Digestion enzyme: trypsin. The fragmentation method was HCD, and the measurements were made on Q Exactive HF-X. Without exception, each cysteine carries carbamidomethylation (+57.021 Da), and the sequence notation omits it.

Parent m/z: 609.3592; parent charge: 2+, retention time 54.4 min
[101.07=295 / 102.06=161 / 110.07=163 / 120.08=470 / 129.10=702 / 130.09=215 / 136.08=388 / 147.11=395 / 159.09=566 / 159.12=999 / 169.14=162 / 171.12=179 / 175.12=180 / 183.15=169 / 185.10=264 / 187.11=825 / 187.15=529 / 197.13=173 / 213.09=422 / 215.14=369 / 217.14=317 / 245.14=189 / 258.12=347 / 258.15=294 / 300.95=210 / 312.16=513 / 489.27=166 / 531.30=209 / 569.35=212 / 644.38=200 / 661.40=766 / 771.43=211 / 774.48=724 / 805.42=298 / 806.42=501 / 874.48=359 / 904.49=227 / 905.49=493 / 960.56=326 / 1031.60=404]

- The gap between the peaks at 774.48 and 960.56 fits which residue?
  The spacing comes out at 186.08. That corresponds to tryptophan (W), residue mass 186.08.

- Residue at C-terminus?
  Lysine (K)

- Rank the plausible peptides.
  * SVAWLSSVQLK [0.99]

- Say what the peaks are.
  147.11: y1 | 661.40: y6 | 774.48: y7 | 960.56: y8 | 1031.60: y9 | 187.11: b2 | 129.10: y1-H2O | 130.09: y1-NH3 | 159.12: a2 | 101.07: imm Q | 159.09: imm W

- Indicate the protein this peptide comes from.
  Cell wall protein (CNY62_07705, A0A1D2LPM3, Brochothrix thermosphacta), residues 211 to 221 (shared; other genes: 1).

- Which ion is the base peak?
  m/z 159.12 is identified as a2, representing the first 2 residues (SV), charge 1+, minus CO.

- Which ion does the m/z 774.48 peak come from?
  The peak at m/z 774.48 comes from y7, that is, the last 7 residues (LSSVQLK), charge 1+.